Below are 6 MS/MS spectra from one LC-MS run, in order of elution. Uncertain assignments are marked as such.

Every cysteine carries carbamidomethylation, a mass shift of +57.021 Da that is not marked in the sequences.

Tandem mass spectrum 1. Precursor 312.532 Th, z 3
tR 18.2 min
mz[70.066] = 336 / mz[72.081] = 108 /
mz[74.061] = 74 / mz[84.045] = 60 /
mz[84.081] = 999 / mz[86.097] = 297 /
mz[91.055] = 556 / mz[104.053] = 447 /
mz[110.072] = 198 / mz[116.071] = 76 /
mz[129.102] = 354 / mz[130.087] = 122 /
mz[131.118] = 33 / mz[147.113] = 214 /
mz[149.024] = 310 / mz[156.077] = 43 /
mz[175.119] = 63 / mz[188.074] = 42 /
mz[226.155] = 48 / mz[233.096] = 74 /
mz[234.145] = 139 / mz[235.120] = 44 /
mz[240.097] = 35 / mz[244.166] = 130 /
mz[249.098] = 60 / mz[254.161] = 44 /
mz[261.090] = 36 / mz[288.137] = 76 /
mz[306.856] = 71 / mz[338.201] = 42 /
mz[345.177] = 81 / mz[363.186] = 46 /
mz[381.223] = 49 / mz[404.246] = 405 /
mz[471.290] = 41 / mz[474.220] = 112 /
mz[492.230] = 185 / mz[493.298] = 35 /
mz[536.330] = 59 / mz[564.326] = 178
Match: KPRPAAAPK - 98%
Backbone bonds with an ion: 4 of 8
Identified fragments:
- 70.066: immonium P
- 74.061: y1++
- 84.081: immonium K-NH3
- 129.102: y1-H2O
- 130.087: y1-NH3
- 147.113: y1
- 226.155: b2
- 244.166: y2
- 306.856: p-NH3+++
- 338.201: b7-NH3++
- 404.246: y8++
- 564.326: PRPAAA internal

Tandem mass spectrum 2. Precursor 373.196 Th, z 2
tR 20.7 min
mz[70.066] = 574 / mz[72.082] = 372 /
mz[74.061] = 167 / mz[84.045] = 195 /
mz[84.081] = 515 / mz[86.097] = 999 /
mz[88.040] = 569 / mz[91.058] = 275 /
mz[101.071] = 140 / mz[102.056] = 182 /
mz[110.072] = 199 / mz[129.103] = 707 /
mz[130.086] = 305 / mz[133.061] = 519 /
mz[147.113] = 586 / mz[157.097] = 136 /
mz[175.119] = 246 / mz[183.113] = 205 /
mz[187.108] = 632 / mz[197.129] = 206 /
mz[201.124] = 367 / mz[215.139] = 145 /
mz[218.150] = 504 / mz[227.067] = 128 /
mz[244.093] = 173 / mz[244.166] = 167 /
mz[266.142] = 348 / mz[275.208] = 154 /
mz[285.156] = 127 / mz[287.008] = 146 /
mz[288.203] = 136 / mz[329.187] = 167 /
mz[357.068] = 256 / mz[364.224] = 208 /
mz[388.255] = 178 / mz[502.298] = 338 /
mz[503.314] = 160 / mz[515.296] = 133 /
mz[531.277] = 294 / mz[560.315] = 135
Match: DQNGLAK - 95%
Backbone bonds with an ion: 4 of 6
Identified fragments:
- 84.045: immonium Q-NH3
- 84.081: immonium K-NH3
- 86.097: immonium L/I
- 88.040: a1
- 101.071: immonium Q
- 129.103: y1-H2O
- 130.086: y1-NH3
- 147.113: y1
- 201.124: y2-NH3
- 218.150: y2
- 227.067: b2-NH3
- 244.093: b2
- 285.156: NGL internal
- 388.255: y4
- 502.298: y5

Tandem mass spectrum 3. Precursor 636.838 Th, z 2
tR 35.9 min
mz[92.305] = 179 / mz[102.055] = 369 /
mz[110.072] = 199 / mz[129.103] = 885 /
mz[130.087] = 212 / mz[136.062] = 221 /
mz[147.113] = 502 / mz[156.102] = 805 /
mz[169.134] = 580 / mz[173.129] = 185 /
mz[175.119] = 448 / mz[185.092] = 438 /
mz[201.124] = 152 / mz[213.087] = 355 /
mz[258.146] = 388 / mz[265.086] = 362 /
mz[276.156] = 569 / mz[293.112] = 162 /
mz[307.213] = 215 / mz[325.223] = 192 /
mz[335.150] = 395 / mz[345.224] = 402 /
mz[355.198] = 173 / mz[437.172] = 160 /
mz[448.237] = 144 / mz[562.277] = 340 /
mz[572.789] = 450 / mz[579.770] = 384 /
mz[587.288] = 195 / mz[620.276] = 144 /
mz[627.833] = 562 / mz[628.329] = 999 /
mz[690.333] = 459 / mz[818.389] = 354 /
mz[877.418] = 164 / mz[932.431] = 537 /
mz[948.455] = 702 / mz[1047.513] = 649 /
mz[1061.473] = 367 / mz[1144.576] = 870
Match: KPVAELTEEEK - 99%
Backbone bonds with an ion: 6 of 10
Identified fragments:
- 102.055: immonium E
- 129.103: y1-H2O
- 130.087: y1-NH3
- 147.113: y1
- 258.146: y2-H2O
- 276.156: y2
- 307.213: b3-H2O
- 325.223: b3
- 572.789: y10++
- 627.833: p-H2O++
- 628.329: p-NH3++
- 877.418: y7
- 948.455: y8
- 1047.513: y9
- 1144.576: y10

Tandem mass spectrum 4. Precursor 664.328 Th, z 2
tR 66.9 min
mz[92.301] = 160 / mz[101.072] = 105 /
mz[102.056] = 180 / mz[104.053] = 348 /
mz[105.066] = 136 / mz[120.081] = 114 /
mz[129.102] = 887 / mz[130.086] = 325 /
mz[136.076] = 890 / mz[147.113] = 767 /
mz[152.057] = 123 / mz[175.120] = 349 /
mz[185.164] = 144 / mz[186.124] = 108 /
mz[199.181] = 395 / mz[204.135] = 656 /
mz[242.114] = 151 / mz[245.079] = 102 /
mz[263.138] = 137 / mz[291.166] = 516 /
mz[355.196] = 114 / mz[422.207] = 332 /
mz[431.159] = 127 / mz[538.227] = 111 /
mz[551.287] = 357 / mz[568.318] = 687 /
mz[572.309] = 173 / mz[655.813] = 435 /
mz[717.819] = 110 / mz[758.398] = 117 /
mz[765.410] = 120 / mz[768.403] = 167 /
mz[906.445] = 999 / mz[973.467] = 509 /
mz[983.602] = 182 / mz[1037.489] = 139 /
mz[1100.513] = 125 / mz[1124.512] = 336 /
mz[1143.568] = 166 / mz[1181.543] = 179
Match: RNIYLMDMSGK - 90%
Backbone bonds with an ion: 4 of 10
Identified fragments:
- 104.053: immonium M
- 129.102: y1-H2O
- 130.086: y1-NH3
- 136.076: immonium Y
- 147.113: y1
- 186.124: y2-H2O
- 204.135: y2
- 291.166: y3
- 422.207: y4
- 655.813: p-NH3++
- 906.445: b7
- 1037.489: b8
- 1124.512: b9
- 1181.543: b10

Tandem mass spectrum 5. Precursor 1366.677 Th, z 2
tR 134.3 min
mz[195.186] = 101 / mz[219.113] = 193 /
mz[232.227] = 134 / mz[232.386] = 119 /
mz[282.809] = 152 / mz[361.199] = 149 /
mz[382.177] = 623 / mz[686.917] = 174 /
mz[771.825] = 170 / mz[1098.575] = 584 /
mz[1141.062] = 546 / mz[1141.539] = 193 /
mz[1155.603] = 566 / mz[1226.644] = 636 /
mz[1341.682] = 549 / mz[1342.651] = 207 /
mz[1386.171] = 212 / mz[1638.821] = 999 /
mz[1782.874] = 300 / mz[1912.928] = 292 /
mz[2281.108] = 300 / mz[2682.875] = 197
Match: FAYAPSALEGSPSLDAGPPPFGLEWR - 90%
Backbone bonds with an ion: 9 of 25
Identified fragments:
- 219.113: b2
- 361.199: y2
- 382.177: b3
- 1098.575: y9
- 1155.603: y10
- 1226.644: y11
- 1341.682: y12
- 1638.821: y15
- 1782.874: y17

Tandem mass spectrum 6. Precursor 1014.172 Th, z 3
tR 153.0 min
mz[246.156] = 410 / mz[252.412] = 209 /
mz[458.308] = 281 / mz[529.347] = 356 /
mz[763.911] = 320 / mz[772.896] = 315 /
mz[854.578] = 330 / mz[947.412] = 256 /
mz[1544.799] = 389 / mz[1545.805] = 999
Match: DLSTTQLCSYLDVPAEDFTNQIALVAR - 60%
Identified fragments:
- 246.156: y2
- 458.308: y4
- 529.347: y5
- 763.911: y14-H2O++
- 772.896: y14++
- 1544.799: y14

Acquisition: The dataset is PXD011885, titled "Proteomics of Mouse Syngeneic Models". Sampled organism(s): Mus musculus. Sample details: strain: EMT6; tumor type: breast cancer; extract: membrane-enriched fraction. Enzyme used for proteolysis: trypsin. Acquired on Q Exactive with HCD.